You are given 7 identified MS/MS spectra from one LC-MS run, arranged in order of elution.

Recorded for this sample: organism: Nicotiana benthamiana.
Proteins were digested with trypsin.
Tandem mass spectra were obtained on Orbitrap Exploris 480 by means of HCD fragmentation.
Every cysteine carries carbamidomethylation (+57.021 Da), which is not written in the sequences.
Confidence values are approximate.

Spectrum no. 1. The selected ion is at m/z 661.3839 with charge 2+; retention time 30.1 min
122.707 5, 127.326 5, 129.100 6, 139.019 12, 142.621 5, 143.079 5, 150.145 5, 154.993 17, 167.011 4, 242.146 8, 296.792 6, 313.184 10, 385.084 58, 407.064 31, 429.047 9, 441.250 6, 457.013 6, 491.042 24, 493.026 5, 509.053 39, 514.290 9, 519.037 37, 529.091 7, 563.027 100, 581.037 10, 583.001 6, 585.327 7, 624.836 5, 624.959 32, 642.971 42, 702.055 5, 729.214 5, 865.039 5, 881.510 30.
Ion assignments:
514.290	y(5)
585.327	y(6) +A
881.510	y(9) +PAK
242.146	b(3) +VAA
313.184	b(4) +A
129.100	y(1)-H2O
ID: VAAAQPAKAPQAAK
How sure: probable, 90%
Chemical formula: C58H100N18O17; Theoretical neutral mass: 1320.7514 Da; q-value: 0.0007

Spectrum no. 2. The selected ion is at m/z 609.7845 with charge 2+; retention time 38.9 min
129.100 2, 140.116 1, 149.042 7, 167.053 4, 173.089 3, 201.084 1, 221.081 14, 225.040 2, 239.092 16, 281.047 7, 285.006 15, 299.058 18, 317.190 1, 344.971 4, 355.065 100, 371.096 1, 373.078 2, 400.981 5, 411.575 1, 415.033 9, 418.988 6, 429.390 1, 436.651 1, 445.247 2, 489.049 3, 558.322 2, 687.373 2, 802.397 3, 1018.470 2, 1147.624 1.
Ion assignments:
317.190	y(3) +AAR
445.247	y(4) +Q
687.373	y(6) +EI
802.397	y(7) +D
1018.470	y(9) +SE
201.084	b(2) +EA
173.089	a(2)
ID: EASEDEIQAAR
How sure: probable, 90%
Chemical formula: C48H79N15O22; Theoretical neutral mass: 1217.5524 Da; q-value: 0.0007

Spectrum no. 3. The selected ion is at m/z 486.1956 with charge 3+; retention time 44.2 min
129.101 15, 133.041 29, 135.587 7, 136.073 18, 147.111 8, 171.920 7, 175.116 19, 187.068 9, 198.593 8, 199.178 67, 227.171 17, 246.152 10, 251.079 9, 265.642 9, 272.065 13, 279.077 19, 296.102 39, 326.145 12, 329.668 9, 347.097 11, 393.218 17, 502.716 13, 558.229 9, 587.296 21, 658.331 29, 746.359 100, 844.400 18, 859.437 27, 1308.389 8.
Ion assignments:
175.116	y(1) +R
246.152	y(2) +A
393.218	y(3) +F
265.642	y(4)++ +H
587.296	y(5) +G
658.331	y(6) +A
329.668	y(6)++
844.400	y(8) +GE
502.716	y(9)++ +C
558.229	y(10)-H2O++
133.041	a(1)
296.102	a(2)
187.068	int(GE)
347.097	int(ECG)
136.073	imm. Y
ID: CYECGEAGHFAR
How sure: secure, 99%
Chemical formula: C60H85N19O20S2; Theoretical neutral mass: 1455.5660 Da; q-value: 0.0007

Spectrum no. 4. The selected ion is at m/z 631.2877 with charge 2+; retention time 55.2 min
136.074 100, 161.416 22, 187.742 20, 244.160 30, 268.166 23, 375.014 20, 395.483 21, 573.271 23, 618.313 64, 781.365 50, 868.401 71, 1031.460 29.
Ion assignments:
618.313	y(5)
868.401	y(7) +SY
1031.460	y(8) +Y
136.074	imm. Y
ID: ETYSYSDIQR
How sure: probable, 90%
Chemical formula: C54H80N14O21; Theoretical neutral mass: 1260.5622 Da; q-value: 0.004

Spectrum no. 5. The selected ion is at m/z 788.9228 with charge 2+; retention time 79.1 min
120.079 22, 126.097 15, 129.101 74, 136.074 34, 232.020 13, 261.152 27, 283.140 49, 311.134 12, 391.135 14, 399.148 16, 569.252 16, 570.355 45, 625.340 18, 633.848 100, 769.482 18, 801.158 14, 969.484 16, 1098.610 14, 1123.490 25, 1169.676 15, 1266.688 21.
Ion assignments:
261.152	y(2) +NK
570.355	y(5) +PLV
769.482	y(7) +AK
1098.610	y(10) +DDV
1266.688	y(12) +PA
633.848	y(12)++
311.134	b(2) +FY
129.101	y(1)-H2O
625.340	y(12)-NH3++
283.140	a(2)
399.148	int(PADD)
569.252	int(PADDVA)
120.079	imm. F
136.074	imm. Y
ID: FYPADDVAKPLVNK
How sure: probable, 90%
Chemical formula: C74H113N17O21; Theoretical neutral mass: 1575.8297 Da; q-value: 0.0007

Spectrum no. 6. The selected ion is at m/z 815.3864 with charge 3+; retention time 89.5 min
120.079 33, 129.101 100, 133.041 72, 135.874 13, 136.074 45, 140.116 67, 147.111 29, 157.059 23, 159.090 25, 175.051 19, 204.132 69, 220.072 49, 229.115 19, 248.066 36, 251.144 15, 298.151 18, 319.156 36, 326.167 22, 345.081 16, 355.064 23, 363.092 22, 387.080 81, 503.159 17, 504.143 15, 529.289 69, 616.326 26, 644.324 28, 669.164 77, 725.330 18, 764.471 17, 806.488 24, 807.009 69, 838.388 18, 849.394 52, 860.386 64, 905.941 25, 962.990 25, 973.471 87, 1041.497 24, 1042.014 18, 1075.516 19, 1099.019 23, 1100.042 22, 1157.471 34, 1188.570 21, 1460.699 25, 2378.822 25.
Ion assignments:
147.111	y(1) +K
204.132	y(2) +G
319.156	y(3) +D
529.289	y(5) +PL
616.326	y(6) +S
860.386	y(8) +DE
973.471	y(9) +I
644.324	y(11)++ +WK
849.394	y(15)++
905.941	y(16)++ +L
1099.019	y(20)++
248.066	b(2) +CS
363.092	b(3) +D
1157.471	b(11)
129.101	y(1)-H2O
345.081	b(3)-H2O
133.041	a(1)
220.072	a(2)
229.115	int(ID)
326.167	int(PLD)
159.090	imm. W
ID: CSDGTILHTGDWKIDESPLDGK
How sure: secure, 99%
Chemical formula: C104H162N28O38S; Theoretical neutral mass: 2443.1326 Da; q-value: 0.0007

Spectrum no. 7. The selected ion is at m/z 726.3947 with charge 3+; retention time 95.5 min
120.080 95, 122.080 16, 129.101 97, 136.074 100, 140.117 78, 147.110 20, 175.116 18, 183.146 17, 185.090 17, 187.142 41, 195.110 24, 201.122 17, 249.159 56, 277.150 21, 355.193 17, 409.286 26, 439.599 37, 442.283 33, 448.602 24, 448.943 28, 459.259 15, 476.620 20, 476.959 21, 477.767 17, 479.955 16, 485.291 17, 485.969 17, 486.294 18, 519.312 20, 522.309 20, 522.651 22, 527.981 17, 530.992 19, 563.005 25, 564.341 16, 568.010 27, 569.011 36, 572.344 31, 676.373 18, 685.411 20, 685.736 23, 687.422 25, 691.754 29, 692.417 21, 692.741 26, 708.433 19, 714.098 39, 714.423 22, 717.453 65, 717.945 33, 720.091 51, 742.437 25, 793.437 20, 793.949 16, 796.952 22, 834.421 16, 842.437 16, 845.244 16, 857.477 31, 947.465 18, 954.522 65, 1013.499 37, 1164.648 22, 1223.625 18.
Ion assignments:
175.116	y(1) +R
459.259	y(4) +ING
572.344	y(5) +I
742.437	y(7) +GL
857.477	y(8) +D
954.522	y(9) +P
477.767	y(9)++
1164.648	y(11) +PL
793.437	y(15)++
277.150	b(2) +YI
1013.499	b(9)
1223.625	b(11) +PL
249.159	a(2)
136.074	imm. Y
ID: YILDSGHNLPLPDGLIINGR
How sure: probable, 90%
Chemical formula: C98H157N27O29; Theoretical neutral mass: 2176.1641 Da; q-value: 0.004